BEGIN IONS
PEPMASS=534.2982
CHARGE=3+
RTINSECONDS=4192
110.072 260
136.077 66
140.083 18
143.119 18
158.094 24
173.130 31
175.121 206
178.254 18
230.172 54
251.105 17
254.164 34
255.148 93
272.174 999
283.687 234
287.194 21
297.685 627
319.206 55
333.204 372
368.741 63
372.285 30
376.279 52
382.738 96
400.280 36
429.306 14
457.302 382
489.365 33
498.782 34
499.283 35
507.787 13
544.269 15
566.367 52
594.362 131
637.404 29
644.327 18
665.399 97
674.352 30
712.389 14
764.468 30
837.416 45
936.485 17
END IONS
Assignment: (tmt)-GIGHAVYSISDPR (0.99)
Modified residues: a TMT 6/10/11-plex tag on the N-terminus | Calculated monoisotopic mass: 1599.8572 Da | Error: +9.7 ppm | Matched intensity: 87% | Backbone bonds with an ion: 10 of 12 | From protein: Citrate synthase (Dhaf_0903, B8FY79) | Residues: 330-342 | Protein's organism: Desulfitobacterium hafniense | Termini: one end was not made by the enzyme
Assigned peaks: 110.072 immonium H; 136.077 immonium Y; 158.094 y1-NH3; 175.121 y1; 230.172 intact tag; 251.105 YS internal; 254.164 y2-H2O; 255.148 y2-NH3; 272.174 y2; 287.194 b1; 297.685 b4^2+; 333.204 b5^2+; 372.285 a2; 382.738 b6^2+; 400.280 b2; 429.306 a3; 457.302 b3; 498.782 b8-H2O^2+; 499.283 b8-H2O^2+ M+1; 507.787 b8^2+; 566.367 a4; 594.362 b4; 637.404 a5; 665.399 b5; 674.352 y6; 764.468 b6; 837.416 y7; 936.485 y8

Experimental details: Species: Desulfitobacterium hafniense DCB-2. Sample details: strain: DCB-2; material: cells; extract: OFF-Gel peptide fraction; fraction: 09. Peptides were generated by digestion with trypsin. MS2 spectra: HCD, acquired on Orbitrap Fusion Lumos.